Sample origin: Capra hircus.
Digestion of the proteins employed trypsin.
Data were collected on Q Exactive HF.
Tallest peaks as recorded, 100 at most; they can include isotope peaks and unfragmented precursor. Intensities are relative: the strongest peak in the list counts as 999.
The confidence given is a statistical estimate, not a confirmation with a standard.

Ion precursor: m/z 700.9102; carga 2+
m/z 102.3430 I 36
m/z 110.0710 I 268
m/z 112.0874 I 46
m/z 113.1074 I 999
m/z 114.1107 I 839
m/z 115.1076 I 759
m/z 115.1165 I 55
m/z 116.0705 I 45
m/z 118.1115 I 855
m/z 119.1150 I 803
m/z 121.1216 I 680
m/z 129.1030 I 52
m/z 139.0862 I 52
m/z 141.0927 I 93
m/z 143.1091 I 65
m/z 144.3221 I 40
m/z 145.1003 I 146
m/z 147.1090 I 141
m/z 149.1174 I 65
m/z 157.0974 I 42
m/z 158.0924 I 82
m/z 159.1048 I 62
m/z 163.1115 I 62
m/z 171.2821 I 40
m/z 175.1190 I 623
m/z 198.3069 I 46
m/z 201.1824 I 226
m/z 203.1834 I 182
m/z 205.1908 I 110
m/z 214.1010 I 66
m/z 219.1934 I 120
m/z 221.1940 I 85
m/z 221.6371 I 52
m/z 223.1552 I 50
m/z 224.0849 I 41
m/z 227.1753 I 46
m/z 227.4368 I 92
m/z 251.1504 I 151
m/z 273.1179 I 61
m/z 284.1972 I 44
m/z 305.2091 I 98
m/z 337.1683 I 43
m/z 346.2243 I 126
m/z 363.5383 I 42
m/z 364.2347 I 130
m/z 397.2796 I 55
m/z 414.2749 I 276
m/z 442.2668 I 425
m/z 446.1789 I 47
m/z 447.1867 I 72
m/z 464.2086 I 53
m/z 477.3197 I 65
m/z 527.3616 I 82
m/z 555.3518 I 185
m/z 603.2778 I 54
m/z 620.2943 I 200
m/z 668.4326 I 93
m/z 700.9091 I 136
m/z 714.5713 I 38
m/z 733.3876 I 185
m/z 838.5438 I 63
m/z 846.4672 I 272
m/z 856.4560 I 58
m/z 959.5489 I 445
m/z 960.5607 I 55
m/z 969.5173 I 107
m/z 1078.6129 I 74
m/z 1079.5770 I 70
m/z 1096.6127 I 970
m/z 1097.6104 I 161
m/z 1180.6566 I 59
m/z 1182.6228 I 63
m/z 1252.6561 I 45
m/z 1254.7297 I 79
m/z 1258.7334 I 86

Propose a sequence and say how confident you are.
1. [+304.2054]-HLIIGVSSDR, 0.99

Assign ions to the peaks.
  113.1074 tag reporter
  118.1115 tag reporter
  114.1107 tag reporter
  119.1150 tag reporter
  115.1076 tag reporter
  121.1216 tag reporter
  175.1190 y1
  959.5489 y9
  442.2668 b1
  414.2749 a1
  846.4672 y8
  110.0710 Imm-H
  620.2943 y6
  555.3518 b2
  733.3876 y7
  700.9091 p^2+
  305.2091 intact tag
  668.4326 b3
  158.0924 y1-NH3
  527.3616 a2
  447.1867 y4-NH3
  838.5438 b5
  273.1179 y2-NH3
  960.5607 y9 isotope
  115.1165 tag reporter
  397.2796 internal-LIIG
  603.2778 y6-NH3
  464.2086 y4
  129.1030 internal-GV-CO
  227.1753 internal-LI
  112.0874 Imm-R-NH3
  284.1972 internal-IIG
  157.0974 internal-GV

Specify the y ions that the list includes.
y1, y4, y6, y7, y8 and y9.

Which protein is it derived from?
ATP synthase subunit gamma (ATP5F1C, A0A452F509), residues 91 to 100.

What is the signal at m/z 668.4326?
m/z: 668.4326 | Ion: b3 | Description: the first 3 residues (HLI), charge 1+